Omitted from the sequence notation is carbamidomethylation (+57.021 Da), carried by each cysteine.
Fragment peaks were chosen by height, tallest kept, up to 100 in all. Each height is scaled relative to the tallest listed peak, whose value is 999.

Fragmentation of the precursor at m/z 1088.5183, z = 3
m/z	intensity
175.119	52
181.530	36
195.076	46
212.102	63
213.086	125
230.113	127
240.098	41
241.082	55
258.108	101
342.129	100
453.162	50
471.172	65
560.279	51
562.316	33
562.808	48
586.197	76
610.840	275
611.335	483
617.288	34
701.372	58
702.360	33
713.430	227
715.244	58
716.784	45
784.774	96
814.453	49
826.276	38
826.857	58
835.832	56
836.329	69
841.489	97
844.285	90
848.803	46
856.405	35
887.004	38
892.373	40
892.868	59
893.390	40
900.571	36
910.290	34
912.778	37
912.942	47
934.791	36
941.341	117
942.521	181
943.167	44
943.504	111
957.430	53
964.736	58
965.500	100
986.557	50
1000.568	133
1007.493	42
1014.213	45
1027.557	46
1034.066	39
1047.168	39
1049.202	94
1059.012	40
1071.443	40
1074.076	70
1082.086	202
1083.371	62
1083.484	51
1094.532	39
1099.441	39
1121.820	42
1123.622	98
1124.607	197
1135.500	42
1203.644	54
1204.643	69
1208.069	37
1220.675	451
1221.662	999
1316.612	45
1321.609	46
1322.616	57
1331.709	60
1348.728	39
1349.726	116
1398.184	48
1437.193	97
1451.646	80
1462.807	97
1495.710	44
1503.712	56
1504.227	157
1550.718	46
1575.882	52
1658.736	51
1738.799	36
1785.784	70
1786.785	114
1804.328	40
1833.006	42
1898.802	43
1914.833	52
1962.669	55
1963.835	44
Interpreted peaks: 175.119 [y(1)]; 213.086 [int. PD]; 230.113 [a(2)]; 240.098 [b(2)-H2O]; 241.082 [b(2)-NH3]; 258.108 [b(2)]; 342.129 [int. EPD]; 453.162 [b(4)-NH3]; 471.172 [int. EPDE]; 562.808 [y(10)++]; 586.197 [int. PDEED]; 611.335 [y(11)++]; 701.372 [int. PPHQQL]; 713.430 [y(6)]; 715.244 [int. PDEEDE]; 716.784 [b(12)++]; 826.276 [b(7)-NH3]; 835.832 [b(14)-H2O++]; 836.329 [b(14)-NH3++]; 841.489 [y(7)]; 892.373 [b(15)-H2O++]; 892.868 [b(15)-NH3++]; 1027.557 [y(9)]; 1082.086 [y(19)++]; 1083.371 [b(9)-H2O]; 1124.607 [y(10)]; 1203.644 [y(11)-H2O]; 1204.643 [y(11)-NH3]; 1221.662 [y(11)]; 1331.709 [y(12)-H2O]; 1349.726 [y(12)]; 1462.807 [y(13)]; 1503.712 [y(26)++]; 1575.882 [y(14)]; 1914.833 [b(16)]
Proposed sequence: QEPDEEDEEPPHQQLLQPPGQ(deam)QPSQLLR - fairly high
Calculated mass: 3262.5378 Da; Precursor error: -1.5 ppm; Bond coverage: 12 of 27; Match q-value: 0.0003; Protein: Transcription factor SOX-11 (SOX11, P35716)

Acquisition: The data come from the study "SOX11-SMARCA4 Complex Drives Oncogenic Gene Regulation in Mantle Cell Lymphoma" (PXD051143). Sample origin: Homo sapiens. Sample details: strain: JVM2; material: nuclear protein extract; genotype: BioID2-SOX11 fusion; treatment: doxycycline 0.1 ug/mL and biotin 50 uM; time: 24 h; extract: streptavidin pull-down of biotinylated proteins. Proteins were proteolysed with trypsin. Fragment spectra were generated by HCD and measured on Orbitrap Fusion Lumos.